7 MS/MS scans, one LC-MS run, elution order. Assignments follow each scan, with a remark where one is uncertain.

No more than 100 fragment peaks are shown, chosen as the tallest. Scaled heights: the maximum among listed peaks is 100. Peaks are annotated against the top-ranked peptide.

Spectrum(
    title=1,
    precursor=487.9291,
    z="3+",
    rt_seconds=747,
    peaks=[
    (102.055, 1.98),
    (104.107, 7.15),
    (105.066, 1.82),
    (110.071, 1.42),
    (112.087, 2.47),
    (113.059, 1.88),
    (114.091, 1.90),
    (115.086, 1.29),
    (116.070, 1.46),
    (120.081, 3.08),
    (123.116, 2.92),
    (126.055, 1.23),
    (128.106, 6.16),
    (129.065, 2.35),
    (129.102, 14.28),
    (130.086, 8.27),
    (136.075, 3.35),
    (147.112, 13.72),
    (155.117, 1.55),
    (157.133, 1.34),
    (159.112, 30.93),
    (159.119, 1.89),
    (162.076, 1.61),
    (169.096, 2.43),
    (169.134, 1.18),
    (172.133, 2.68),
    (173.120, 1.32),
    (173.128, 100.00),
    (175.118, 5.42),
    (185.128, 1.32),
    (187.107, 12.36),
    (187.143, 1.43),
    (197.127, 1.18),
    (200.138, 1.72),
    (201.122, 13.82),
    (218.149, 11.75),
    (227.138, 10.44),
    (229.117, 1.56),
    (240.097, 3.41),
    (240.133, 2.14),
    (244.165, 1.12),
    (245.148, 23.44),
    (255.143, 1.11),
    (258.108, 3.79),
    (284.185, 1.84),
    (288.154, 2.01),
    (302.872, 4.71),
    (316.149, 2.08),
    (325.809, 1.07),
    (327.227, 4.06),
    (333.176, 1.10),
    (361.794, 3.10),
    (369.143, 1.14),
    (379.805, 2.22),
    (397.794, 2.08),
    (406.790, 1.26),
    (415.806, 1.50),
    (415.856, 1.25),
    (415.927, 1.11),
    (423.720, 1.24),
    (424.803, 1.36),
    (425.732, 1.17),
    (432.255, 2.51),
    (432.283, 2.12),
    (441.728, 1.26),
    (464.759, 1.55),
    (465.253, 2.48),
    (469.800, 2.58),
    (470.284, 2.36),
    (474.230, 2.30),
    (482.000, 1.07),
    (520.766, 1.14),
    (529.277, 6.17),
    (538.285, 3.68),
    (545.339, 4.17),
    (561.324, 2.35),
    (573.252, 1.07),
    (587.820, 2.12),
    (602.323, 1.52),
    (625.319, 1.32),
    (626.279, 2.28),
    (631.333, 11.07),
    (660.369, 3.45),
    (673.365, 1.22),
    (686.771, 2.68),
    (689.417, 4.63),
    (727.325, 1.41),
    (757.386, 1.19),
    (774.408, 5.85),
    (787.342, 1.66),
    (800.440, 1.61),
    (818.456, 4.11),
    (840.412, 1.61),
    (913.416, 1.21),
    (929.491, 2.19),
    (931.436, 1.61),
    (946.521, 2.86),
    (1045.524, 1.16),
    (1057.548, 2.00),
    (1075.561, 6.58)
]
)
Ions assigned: 147.112 (y1 +K); 218.149 (y2 +A); 432.283 (y4 +TI); 561.324 (y5 +E); 689.417 (y6 +K); 818.456 (y7 +E); 946.521 (y8 +Q); 1075.561 (y9 +Q[Deamidated]); 538.285 (y9²⁺); 587.820 (y10²⁺ +V); 631.333 (y11²⁺ +S); 201.122 (b2 +SI); 288.154 (b3 +S); 129.102 (y1-H2O); 130.086 (y1-NH3); 200.138 (y2-H2O); 800.440 (y7-H2O); 929.491 (y8-NH3); 464.759 (y8-H2O²⁺); 465.253 (y8-NH3²⁺); 1057.548 (y9-H2O); 529.277 (y9-H2O²⁺); 173.128 (a2); 157.133 (internal-IA-CO); 159.112 (internal-SV-CO); 169.096 (internal-SV-H2O); 185.128 (internal-IA); 187.107 (internal-SV); 229.117 (internal-VQ[Deamidated]); 258.108 (internal-Q[Deamidated]Q); 316.149 (internal-SVQ[Deamidated]); 102.055 (immonium E)
Peptide: SISVQ[Deamidated]QEKETIAK, good, 95%; else SISVQQ[Deamidated]EKETIAK, speculative, 5%
Calculated monoisotopic mass: 1460.7722 Da
Share of listed intensity explained: 61%
Source protein: ATP synthase peripheral stalk subunit b, mitochondrial (Atp5pb, Q9CQQ7)

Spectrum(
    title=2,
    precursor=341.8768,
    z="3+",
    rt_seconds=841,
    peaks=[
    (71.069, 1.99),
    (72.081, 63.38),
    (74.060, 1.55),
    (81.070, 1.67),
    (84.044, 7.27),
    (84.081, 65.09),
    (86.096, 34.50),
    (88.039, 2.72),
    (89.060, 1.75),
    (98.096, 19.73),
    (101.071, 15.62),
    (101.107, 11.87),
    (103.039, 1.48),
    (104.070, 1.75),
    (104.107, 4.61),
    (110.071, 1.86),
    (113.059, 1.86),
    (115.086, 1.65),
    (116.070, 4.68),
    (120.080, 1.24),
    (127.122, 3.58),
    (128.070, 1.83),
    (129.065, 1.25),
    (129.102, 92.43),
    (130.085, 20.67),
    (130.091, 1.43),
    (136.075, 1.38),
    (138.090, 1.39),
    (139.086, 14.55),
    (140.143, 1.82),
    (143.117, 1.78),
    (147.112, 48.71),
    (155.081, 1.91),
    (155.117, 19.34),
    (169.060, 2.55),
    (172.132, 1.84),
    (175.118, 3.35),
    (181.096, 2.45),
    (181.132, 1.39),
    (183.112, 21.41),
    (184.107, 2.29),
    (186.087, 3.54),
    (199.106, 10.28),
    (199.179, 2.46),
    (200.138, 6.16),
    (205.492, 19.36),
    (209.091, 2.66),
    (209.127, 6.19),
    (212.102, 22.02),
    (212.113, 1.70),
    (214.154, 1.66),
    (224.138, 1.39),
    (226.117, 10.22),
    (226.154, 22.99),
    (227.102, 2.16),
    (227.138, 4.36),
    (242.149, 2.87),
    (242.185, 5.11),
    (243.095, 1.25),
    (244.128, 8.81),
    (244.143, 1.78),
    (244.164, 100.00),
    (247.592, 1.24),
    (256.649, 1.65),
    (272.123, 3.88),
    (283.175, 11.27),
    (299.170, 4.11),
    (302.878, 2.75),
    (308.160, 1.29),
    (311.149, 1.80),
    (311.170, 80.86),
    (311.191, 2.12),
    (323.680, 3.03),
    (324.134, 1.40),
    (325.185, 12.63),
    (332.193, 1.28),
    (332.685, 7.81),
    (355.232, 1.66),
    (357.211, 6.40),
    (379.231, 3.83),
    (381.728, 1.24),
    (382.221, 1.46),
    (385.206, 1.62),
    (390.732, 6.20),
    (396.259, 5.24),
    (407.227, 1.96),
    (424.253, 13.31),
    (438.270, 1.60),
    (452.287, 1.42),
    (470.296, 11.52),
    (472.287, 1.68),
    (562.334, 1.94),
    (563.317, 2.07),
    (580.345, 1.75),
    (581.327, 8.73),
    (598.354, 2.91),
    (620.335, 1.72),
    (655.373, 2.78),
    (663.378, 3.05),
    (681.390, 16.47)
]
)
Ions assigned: 147.112 (y1 +K); 74.060 (y1²⁺); 244.164 (y2 +P); 183.112 (b2 +[Delta:H(2)C(2)]-VG); 311.170 (b3 +Q); 424.253 (b4 +L); 390.732 (b7²⁺ +LKD); 129.102 (y1-H2O); 130.085 (y1-NH3); 226.154 (y2-H2O); 227.138 (y2-NH3); 407.227 (b4-NH3); 381.728 (b7-H2O²⁺); 382.221 (b7-NH3²⁺); 98.096 (a1); 155.117 (a2); 283.175 (a3); 396.259 (a4); 186.087 (internal-GQ); 214.154 (internal-QL-CO); 242.149 (internal-QL); 242.185 (internal-LK); 244.128 (internal-KD); 299.170 (internal-GQL); 355.232 (internal-QLL); 357.211 (internal-LKD); 470.296 (internal-LLKD); 72.081 (immonium V); 84.044 (immonium Q-NH3); 84.081 (immonium K-NH3); 86.096 (immonium L/I); 88.039 (immonium D); 101.071 (immonium Q); 101.107 (immonium K)
Peptide: [Delta:H(2)C(2)]-VGQLLKDPK, good, 90%
Calculated monoisotopic mass: 1022.6124 Da
Share of listed intensity explained: 74%
Source protein: ATP synthase peripheral stalk subunit OSCP, mitochondrial (Atp5po, Q9DB20)

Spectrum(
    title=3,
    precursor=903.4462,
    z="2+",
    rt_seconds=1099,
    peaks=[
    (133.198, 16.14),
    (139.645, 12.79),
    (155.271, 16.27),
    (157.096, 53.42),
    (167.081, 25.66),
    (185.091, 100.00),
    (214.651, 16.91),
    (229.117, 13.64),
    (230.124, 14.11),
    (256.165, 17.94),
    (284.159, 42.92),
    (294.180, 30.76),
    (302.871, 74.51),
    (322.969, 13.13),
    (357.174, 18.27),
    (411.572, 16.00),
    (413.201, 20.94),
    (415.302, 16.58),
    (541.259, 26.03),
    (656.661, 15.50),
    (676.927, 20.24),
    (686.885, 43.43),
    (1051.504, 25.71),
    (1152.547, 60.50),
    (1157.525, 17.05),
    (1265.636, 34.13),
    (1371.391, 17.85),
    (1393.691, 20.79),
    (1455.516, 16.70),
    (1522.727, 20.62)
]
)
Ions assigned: 294.180 (y2 +FK); 1051.504 (y8); 1152.547 (y9 +T); 1265.636 (y10 +L); 1393.691 (y11 +Q); 1522.727 (y12 +E); 185.091 (b2 +[Acetyl]-AA); 284.159 (b3 +V); 413.201 (b4 +E); 541.259 (b5 +Q); 167.081 (b2-H2O); 157.096 (a2); 256.165 (a3); 229.117 (internal-VE); 357.174 (internal-VEQ)
Peptide: [Acetyl]-AAVEQLTEEQKNEFK, good, 85%
Calculated monoisotopic mass: 1804.8843 Da
Share of listed intensity explained: 61%
Source protein: Troponin C, slow skeletal and cardiac muscles (Tnnc1, P19123)

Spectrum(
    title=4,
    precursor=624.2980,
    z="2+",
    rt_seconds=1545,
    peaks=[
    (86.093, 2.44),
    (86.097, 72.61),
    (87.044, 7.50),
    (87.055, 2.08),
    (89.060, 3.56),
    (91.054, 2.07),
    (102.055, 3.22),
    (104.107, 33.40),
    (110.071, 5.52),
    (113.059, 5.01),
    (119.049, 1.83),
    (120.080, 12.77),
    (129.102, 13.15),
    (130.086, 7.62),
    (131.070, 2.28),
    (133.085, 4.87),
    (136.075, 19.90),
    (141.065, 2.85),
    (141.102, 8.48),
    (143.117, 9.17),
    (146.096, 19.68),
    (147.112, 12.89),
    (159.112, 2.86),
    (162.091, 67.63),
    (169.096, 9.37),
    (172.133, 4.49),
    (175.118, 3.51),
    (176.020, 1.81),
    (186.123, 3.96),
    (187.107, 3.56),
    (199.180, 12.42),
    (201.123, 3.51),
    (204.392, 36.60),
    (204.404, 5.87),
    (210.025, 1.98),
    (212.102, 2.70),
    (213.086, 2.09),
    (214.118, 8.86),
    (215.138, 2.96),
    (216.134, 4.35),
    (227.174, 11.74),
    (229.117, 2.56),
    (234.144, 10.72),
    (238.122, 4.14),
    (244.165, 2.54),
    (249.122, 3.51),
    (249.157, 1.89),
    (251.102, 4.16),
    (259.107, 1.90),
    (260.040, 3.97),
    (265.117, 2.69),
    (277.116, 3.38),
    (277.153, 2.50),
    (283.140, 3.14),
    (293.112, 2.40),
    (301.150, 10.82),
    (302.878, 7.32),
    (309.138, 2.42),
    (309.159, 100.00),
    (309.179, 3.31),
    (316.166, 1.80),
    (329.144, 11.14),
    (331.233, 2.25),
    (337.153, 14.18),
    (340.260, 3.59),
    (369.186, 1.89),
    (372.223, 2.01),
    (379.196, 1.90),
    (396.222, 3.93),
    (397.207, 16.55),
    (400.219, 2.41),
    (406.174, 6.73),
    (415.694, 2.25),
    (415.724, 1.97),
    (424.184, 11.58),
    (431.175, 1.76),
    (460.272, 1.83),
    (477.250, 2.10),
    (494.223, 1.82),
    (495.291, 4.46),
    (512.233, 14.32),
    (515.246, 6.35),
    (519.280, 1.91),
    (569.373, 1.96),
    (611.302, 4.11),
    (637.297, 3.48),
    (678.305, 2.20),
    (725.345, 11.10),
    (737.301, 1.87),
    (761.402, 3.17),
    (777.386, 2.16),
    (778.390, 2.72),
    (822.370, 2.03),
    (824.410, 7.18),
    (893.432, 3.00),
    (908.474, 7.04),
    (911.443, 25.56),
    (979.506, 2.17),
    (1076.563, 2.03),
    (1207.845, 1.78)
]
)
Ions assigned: 147.112 (y1 +K); 234.144 (y2 +S); 397.207 (y3 +Y); 512.233 (y4 +D); 611.302 (y5 +V); 725.345 (y6 +N); 824.410 (y7 +V); 911.443 (y8 +S); 337.153 (b2 +[Delta:H(2)C(2)]-FY); 424.184 (b3 +S); 637.297 (b5 +VN); 129.102 (y1-H2O); 130.086 (y1-NH3); 216.134 (y2-H2O); 379.196 (y3-H2O); 494.223 (y4-H2O); 893.432 (y8-H2O); 406.174 (b3-H2O); 146.096 (a1); 309.159 (a2); 283.140 (internal-SVN-H2O); 301.150 (internal-SVN); 329.144 (internal-NVD); 400.219 (internal-SVNV); 87.055 (immonium N); 120.080 (immonium F); 136.075 (immonium Y)
Peptide: [Delta:H(2)C(2)]-FYSVNVDYSK, good, 85%
Calculated monoisotopic mass: 1246.5870 Da
Share of listed intensity explained: 43%
Source protein: Cytochrome c oxidase subunit NDUFA4 (Ndufa4, Q62425)

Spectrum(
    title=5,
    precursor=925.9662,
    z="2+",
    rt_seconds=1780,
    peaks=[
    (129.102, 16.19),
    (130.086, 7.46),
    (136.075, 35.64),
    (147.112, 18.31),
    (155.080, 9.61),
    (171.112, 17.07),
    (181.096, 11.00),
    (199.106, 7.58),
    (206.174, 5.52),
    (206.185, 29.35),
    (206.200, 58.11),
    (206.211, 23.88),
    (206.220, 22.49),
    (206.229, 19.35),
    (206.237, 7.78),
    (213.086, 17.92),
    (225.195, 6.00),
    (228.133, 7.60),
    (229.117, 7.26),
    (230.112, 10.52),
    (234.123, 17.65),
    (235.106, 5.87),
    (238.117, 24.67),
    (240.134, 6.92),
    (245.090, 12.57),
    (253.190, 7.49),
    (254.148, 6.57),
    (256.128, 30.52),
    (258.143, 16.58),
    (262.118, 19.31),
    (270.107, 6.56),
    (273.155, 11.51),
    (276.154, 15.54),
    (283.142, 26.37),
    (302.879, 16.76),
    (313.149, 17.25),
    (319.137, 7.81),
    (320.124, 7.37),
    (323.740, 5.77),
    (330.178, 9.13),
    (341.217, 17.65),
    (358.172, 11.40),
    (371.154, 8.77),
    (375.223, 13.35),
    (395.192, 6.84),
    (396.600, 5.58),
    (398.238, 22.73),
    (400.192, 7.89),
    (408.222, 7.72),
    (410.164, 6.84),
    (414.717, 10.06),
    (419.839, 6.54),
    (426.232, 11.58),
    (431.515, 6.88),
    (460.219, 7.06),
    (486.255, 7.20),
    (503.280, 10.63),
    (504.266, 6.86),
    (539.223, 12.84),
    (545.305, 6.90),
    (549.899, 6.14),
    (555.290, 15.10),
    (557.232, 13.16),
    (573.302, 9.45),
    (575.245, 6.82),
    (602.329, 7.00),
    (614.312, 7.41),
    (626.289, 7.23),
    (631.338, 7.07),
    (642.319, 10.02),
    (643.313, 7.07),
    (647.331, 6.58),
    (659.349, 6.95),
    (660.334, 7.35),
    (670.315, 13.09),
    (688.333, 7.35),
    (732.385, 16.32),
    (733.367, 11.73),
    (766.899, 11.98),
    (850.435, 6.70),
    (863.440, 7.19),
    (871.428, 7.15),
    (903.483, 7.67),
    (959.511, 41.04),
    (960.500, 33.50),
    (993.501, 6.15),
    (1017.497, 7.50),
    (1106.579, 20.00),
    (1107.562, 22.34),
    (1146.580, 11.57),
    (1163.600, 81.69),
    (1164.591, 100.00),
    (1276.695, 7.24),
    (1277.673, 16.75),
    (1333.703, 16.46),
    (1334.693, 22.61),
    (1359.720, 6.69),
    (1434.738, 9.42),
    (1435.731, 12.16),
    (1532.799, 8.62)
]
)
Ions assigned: -
Peptide: unknown

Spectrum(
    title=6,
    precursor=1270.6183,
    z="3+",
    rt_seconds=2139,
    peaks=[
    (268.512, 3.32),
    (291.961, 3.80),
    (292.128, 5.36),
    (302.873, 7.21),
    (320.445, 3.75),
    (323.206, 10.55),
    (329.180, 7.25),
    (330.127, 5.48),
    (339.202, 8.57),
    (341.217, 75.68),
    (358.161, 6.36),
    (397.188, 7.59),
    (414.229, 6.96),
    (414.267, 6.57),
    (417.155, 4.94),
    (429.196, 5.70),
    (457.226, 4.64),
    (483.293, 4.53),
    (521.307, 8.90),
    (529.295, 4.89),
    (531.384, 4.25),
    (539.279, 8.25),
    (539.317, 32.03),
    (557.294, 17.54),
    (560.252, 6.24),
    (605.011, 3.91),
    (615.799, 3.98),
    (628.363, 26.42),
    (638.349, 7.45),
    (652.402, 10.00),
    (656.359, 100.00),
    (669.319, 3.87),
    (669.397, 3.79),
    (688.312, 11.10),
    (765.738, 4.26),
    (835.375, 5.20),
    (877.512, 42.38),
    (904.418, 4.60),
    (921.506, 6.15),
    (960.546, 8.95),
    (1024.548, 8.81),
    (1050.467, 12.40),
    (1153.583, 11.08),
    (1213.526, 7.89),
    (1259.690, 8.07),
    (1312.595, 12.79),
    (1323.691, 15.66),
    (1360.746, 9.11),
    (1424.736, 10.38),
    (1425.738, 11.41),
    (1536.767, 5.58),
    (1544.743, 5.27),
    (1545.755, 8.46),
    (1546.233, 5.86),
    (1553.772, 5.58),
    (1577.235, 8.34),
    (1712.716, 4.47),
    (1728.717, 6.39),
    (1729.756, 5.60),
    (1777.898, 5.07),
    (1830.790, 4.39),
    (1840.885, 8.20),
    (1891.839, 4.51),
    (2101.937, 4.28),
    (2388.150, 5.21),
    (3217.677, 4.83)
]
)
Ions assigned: 341.217 (y3 +PPK); 539.317 (y5 +PT); 652.402 (y6 +L); 877.512 (y8 +PQ); 1024.548 (y9 +M[Oxidation]); 1153.583 (y10 +E); 1323.691 (y12 +GL); 1424.736 (y13 +T); 1840.885 (y16 +C[Carbamidomethyl]QQ); 329.180 (b3 +KAE); 557.294 (b5 +EV); 656.359 (b6 +V); 921.506 (b9 +PPA); 323.206 (y3-H2O); 521.307 (y5-H2O); 960.546 (y9-CH4SO); 1259.690 (y12-CH4SO); 1360.746 (y13-CH4SO); 539.279 (b5-H2O); 638.349 (b6-H2O); 529.295 (a5); 628.363 (a6); 292.128 (internal-YQ); 330.127 (internal-AEE); 339.202 (internal-PQL); 358.161 (internal-EEV); 397.188 (internal-PPAM); 417.155 (internal-C[Carbamidomethyl]QQ); 429.196 (internal-AEEV); 457.226 (internal-EEVV); 560.252 (internal-PPAMY); 688.312 (internal-PPAMYQ); 1425.738 (y13 iso1)
Peptide: KAEEVVPPAMYQFSQYVC[Carbamidomethyl]QQTGLEM[Oxidation]PQLPTPPK at M+2, fair, 75%; else KAEEVVPPAMYQ[Deamidated]FSQYVC[Carbamidomethyl]QQTGLEM[Oxidation]PQLPTPPK at M+1, speculative, 5%; else KAEEVVPPAMYQFSQ[Deamidated]YVC[Carbamidomethyl]QQTGLEM[Oxidation]PQLPTPPK at M+1, speculative, 5%
Source protein: MICOS complex subunit MIC13 (Micos13, Q8R404)

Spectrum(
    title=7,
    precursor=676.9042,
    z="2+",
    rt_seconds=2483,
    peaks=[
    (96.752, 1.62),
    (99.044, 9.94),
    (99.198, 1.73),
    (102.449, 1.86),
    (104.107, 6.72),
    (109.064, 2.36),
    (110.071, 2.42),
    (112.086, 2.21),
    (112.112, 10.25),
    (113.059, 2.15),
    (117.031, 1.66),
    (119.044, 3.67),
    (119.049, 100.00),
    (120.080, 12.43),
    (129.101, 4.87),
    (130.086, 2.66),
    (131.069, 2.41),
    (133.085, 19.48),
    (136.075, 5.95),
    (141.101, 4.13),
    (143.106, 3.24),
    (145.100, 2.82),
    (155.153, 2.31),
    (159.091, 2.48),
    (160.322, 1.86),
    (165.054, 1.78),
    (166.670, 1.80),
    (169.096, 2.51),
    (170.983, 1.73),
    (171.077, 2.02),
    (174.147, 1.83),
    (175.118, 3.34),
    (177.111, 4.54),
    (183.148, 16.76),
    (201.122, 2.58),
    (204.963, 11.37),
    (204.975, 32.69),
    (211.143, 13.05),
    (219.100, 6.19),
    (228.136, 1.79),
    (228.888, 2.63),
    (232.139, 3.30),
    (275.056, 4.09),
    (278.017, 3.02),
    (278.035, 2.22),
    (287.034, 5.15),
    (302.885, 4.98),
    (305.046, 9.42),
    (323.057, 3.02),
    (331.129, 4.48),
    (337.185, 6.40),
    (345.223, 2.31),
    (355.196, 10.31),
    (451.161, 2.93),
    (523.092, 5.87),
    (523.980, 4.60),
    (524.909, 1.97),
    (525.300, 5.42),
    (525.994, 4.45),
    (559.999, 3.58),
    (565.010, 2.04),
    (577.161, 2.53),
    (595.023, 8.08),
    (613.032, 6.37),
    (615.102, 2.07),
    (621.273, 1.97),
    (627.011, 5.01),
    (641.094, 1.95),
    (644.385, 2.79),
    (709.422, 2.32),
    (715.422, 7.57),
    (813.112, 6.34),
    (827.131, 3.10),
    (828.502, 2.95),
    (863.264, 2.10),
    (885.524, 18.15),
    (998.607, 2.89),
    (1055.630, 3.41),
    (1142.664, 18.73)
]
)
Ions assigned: 175.118 (y1 +R); 232.139 (y2 +G); 345.223 (y3 +I); 644.385 (y5 +WI); 715.422 (y6 +A); 828.502 (y7 +L); 885.524 (y8 +G); 998.607 (y9 +L); 1055.630 (y10 +G); 1142.664 (y11 +S); 211.143 (b2 +[Delta:H(2)C(2)]-IA); 355.196 (b4 +SG); 525.300 (b6 +LG); 709.422 (b8 +LA); 337.185 (b4-H2O); 112.112 (a1); 183.148 (a2); 112.086 (immonium R-NH3); 159.091 (immonium W)
Peptide: [Delta:H(2)C(2)]-IASGLGLAWIIGR, good, 85%
Calculated monoisotopic mass: 1351.7976 Da
Share of listed intensity explained: 27%
Source protein: Glutathione S-transferase 3, mitochondrial (Mgst3, Q9CPU4)

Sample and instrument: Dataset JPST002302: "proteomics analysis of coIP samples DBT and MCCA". The sample under study is from Mus musculus. Sample details: treatment: anti-DBT antibody pull-down. Proteins were subjected to digestion with trypsin. MS/MS on Q Exactive, fragmentation by HCD.